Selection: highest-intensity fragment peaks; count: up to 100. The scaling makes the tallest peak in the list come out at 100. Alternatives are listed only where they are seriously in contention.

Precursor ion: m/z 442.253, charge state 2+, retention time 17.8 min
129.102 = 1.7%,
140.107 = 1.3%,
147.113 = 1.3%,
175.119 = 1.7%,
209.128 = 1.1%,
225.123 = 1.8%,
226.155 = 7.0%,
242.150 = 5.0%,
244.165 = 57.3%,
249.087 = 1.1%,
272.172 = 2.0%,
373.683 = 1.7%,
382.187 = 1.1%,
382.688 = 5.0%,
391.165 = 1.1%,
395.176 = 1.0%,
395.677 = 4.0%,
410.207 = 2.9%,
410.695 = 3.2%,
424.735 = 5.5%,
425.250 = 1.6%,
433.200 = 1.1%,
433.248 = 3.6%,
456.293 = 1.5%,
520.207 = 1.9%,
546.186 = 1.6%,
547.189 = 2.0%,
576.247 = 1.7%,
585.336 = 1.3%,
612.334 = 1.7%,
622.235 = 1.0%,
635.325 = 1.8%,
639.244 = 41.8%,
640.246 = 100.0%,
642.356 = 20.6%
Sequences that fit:
1. GK(+56.03)GEK(+56.03)PR - speculative
Precursor neutral mass: 882.491 Da
Peak labels: {"175.119": "y(1)", "225.123": "b(2)-NH3", "242.150": "b(2)", "272.172": "y(2)", "410.207": "b(4)-H2O", "433.248": "p-H2O++", "456.293": "y(3)", "585.336": "y(4)", "612.334": "b(5)", "642.356": "y(5)"}

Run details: Experimental condition: organism: Acanthamoeba castellanii; extract: acid-extracted histones. The peptides come from proteins digested with trypsin. Setup: Orbitrap Fusion Lumos, CID.